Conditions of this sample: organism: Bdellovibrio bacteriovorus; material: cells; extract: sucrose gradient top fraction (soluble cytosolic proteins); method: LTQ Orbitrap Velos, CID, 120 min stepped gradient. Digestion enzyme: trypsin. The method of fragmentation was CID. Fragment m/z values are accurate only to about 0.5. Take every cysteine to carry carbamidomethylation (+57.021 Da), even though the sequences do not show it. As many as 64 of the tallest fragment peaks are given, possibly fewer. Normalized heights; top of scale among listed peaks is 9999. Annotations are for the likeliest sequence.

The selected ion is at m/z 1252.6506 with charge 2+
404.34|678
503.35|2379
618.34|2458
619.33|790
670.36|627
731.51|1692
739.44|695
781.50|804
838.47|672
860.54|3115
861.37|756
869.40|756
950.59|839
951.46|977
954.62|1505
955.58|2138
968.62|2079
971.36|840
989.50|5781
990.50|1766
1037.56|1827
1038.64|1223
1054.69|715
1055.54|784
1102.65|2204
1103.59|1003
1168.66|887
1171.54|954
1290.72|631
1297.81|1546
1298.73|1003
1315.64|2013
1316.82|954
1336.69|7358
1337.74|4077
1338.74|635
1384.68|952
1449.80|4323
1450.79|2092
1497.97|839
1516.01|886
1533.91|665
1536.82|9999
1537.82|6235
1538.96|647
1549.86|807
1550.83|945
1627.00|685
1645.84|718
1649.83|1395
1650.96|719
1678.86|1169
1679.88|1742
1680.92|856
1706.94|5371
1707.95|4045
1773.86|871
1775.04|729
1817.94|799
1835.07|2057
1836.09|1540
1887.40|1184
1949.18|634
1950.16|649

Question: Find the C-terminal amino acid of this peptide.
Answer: R, arginine.

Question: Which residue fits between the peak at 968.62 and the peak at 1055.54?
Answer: The separation is 86.92, consistent with serine (S) at residue mass 87.03.

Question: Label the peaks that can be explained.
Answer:
- y3 +QTR, 404.34
- y4 +V, 503.35
- y5 +D, 618.34
- y6 +L, 731.51
- y7 +E, 860.54
- y8 +E, 989.50
- y9 +I, 1102.65
- y11 +FS, 1336.69
- y12 +L, 1449.80
- y13 +S, 1536.82
- y14 +L, 1649.83
- y15 +G, 1706.94
- y16 +Q, 1835.07
- b6, 670.36
- b9 +QGL, 968.62
- b10 +S, 1055.54
- b11 +L, 1168.66
- b12 +F, 1315.64
- b16, 1773.86
- y10-H2O, 1171.54
- y16-NH3, 1817.94
- b7-NH3, 781.50
- b8-NH3, 838.47
- b9-H2O, 950.59
- b9-NH3, 951.46
- b10-H2O, 1037.56
- b12-H2O, 1297.81
- b13-H2O, 1384.68
- b14-H2O, 1497.97
- b15-H2O, 1627.00
- y5 isotope, 619.33
- y7 isotope, 861.37
- y8 isotope, 990.50
- y9 isotope, 1103.59
- b12 isotope, 1316.82
- y11 isotope, 1337.74
- y12 isotope, 1450.79
- y13 isotope, 1537.82
- y14 isotope, 1650.96
- y15 isotope, 1707.95
- b16 isotope, 1775.04
- y16 isotope, 1836.09

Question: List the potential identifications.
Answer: VDVNELQGLSLFSIEELDVQTR
Estimated confidence: 0.99

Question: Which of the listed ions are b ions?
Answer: b6, b9, b10, b11, b12 and b16.